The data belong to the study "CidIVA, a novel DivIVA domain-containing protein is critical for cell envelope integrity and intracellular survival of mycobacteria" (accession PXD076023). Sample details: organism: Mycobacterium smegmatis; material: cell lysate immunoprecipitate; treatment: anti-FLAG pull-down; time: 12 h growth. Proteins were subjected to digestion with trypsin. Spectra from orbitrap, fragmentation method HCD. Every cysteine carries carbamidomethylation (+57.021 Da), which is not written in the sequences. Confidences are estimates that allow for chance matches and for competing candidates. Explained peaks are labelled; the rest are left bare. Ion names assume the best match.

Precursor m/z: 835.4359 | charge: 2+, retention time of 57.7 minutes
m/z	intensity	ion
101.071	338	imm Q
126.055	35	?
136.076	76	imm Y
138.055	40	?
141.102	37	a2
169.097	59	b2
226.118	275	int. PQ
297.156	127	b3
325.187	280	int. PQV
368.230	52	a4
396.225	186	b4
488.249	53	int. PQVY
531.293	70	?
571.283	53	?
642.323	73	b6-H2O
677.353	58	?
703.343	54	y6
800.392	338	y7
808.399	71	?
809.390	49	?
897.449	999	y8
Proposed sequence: APQVYTIPPPKEQMA
Certainty: 0.90
Lower-ranked matches: none in contention
Formula: C76H120N18O22S
Theoretical neutral mass: 1668.8545 Da
Precursor mass error: +1.6 ppm
Measured neutral mass: 1668.857 Da
Specificity: one end was not made by the enzyme